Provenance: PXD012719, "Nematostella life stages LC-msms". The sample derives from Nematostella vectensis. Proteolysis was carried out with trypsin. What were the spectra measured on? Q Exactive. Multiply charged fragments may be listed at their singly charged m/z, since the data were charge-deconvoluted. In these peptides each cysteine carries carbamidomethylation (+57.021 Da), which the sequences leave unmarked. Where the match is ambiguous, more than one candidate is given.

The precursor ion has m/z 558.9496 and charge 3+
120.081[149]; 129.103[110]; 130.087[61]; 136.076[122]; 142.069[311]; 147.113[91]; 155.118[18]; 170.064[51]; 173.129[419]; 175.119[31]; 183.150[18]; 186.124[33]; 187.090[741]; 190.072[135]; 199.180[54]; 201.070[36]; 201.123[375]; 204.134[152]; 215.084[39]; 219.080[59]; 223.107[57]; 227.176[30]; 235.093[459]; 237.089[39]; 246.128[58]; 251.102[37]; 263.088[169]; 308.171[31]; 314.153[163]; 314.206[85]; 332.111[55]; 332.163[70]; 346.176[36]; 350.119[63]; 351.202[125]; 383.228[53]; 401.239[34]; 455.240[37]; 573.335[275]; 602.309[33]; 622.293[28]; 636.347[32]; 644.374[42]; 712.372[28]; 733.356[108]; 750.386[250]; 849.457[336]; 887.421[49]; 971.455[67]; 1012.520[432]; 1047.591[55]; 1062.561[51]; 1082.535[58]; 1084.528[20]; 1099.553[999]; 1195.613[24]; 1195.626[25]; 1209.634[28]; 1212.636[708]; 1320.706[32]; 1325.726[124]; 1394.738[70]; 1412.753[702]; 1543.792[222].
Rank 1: MMSLLSYVNREFGK - secure
Modified residues: none; Molecular formula: C74H119N19O21S2; Backbone bonds with an ion: 12 of 13; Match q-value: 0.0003; Precursor neutral mass: 1673.827 Da
Peaks accounted for:
ion	m/z
imm F	120.081
y1-H2O	129.103
y1-NH3	130.087
imm Y	136.076
y1	147.113
internal SL-CO	173.129
y2-H2O	186.124
internal LL-CO	199.180
internal MS-H2O	201.070
internal SL	201.123
y2	204.134
internal MS	219.080
internal SY-CO	223.107
internal LL	227.176
a2	235.093
internal SY	251.102
b2	263.088
internal MSL-H2O	314.153
internal SLL	314.206
b3-H2O	332.111
internal MSL	332.163
b3	350.119
y3	351.202
internal SLLS	401.239
y5	636.347
y6-NH3	733.356
y6	750.386
y7	849.457
y8	1012.520
y9-NH3	1082.535
y9	1099.553
y10	1212.636
y11	1325.726
y12-H2O	1394.738
y12	1412.753
y13	1543.792